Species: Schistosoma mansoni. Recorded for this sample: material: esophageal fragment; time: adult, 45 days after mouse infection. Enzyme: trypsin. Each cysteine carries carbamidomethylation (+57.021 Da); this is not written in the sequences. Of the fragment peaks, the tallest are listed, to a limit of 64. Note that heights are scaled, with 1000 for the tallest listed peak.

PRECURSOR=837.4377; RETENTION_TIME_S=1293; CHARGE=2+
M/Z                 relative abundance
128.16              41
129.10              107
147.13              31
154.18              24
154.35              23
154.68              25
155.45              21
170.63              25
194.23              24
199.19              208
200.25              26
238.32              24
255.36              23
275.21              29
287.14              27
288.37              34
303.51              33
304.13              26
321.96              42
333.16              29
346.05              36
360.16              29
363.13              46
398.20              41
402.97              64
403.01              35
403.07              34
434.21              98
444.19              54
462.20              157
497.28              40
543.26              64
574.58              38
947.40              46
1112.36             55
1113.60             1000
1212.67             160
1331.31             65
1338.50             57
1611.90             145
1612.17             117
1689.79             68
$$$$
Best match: TGM[+15.9949]GVVPQGAAQSAQKK
Match confidence: highly likely
Calculated mass: 1672.8567 Da
Mass error: +2.5 ppm
Explained intensity: 56%
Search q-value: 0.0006
Stretches of unproven order: T1-G4, P7-Q15
Marked peaks: 1113.60 (y11), 1212.67 (y12), 462.20 (b5), 129.10 (y1-H2O), 434.21 (a5), 543.26 (b6-H2O), 444.19 (b5-H2O), 363.13 (b4), 398.20 (b5-CH4SO), 497.28 (b6-CH4SO), 275.21 (y2), 287.14 (int(AQS)), 304.13 (int(M[+15.9949]GV))